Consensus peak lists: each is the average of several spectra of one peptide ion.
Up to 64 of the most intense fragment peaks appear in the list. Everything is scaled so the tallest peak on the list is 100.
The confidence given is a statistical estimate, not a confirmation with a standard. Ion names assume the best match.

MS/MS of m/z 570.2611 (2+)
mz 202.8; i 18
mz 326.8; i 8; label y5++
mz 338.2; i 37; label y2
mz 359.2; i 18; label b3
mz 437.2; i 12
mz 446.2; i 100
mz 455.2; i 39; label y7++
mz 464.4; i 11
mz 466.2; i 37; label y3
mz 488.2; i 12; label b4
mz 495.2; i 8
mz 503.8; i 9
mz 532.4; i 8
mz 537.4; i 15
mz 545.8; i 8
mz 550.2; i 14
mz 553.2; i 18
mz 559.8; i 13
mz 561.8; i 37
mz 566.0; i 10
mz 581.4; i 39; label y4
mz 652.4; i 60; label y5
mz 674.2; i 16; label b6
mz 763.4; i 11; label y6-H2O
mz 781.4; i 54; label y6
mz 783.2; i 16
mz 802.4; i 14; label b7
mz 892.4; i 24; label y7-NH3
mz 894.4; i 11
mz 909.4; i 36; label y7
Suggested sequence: MVQEADQYR
Estimated confidence: confident, 99%
Could also be: none
PTMs: none | Calculated mass: 1138.5077 Da | Explained intensity: 57% | Order not shown by the fragments: M1-V2, Y8-R9

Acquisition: The specimen is from Danio rerio. Fragmentation = CID. Fragments were measured at unit resolution, so match them within 0.5 m/z.